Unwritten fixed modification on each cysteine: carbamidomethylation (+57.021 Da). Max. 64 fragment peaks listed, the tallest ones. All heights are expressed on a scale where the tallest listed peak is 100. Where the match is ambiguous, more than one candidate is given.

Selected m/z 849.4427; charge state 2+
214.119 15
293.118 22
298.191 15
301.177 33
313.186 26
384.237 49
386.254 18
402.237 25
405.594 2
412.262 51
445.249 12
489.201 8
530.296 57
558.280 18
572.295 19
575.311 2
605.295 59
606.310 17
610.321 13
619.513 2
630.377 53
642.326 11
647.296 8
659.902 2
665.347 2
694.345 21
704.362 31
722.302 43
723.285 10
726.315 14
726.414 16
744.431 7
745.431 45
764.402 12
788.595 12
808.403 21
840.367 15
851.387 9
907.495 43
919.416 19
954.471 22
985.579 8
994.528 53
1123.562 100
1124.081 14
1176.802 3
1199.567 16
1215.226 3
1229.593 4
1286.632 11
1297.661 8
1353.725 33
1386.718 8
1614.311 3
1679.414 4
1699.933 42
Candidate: VVNVYESYTLQTPGK, secure
Mods: none; Theoretical neutral mass: 1696.8672 Da; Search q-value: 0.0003; Species: Flavobacterium johnsoniae
Peak labels: 402.237 y4, 530.296 y5, 744.431 y7, 907.495 y8, 994.528 y9, 1123.562 y10, 1286.632 y11, 313.186 b3, 412.262 b4, 575.311 b5, 704.362 b6, 954.471 b8, 726.414 y7-H2O, 445.249 y8-H2O^2

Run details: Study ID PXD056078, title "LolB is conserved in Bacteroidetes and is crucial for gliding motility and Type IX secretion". The origin of the sample is Flavobacterium johnsoniae. Cleavage enzyme: trypsin. Run on timsTOF Pro.